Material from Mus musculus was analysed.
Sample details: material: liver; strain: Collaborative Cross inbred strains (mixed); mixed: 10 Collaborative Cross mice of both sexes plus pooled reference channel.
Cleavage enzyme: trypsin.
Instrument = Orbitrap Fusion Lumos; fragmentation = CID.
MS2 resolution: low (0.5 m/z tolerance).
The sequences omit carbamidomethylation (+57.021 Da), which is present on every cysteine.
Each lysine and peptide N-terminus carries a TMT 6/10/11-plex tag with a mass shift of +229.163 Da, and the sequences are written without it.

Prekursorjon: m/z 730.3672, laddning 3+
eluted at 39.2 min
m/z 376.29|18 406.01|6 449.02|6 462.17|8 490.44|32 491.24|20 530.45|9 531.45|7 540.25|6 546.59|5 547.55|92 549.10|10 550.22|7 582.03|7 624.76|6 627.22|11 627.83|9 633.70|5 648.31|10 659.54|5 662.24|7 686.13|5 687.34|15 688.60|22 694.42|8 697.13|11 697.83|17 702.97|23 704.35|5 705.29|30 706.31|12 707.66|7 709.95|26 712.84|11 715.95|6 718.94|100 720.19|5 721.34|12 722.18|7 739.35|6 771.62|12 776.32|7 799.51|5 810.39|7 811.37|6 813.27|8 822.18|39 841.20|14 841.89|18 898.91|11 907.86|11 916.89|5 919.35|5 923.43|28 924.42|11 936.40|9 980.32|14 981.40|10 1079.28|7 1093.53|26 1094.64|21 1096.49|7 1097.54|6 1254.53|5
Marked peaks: 376.29 [y1 +K] | 490.44 [y2 +N] | 648.31 [y4 +TG] | 705.29 [y5 +G] | 776.32 [y6 +A] | 936.40 [y7 +C] | 1096.49 [y8 +C] | 549.10 [y8++] | 633.70 [y10++ +GI] | 799.51 [y13++ +M[Oxidation]AL] | 898.91 [y16++ +GAA] | 739.35 [b5] | 810.39 [b6 +A] | 923.43 [b7 +L] | 980.32 [b8 +G] | 1093.53 [b9 +I] | 547.55 [b9++] | 627.22 [b10++ +C] | 771.62 [b13++ +CAG] | 822.18 [b14++ +T] | 907.86 [b16++ +GN] | 687.34 [y5-H2O] | 919.35 [y7-NH3] | 624.76 [y10-H2O++] | 721.34 [b5-H2O] | 706.31 [y5 13C] | 924.42 [b7 13C] | 981.40 [b8 13C] | 1094.64 [b9 13C] | 1097.54 [y8 13C]
Ranking:
#1 YGAAM[Oxidation]ALGICCAGTGNK | 0.99
Modifications: oxidation on M5; Formula: C86[13C]8H155N23[15N]2O28S3; Precursor mass error: -2.1 ppm; Backbone bonds with an ion: 14 of 16; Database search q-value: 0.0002; From protein: 26S proteasome non-ATPase regulatory subunit 1 (Psmd1, Q3TXS7); Location: 650-666; Taxon: Mus musculus; Residues the ladder does not order: G2-A4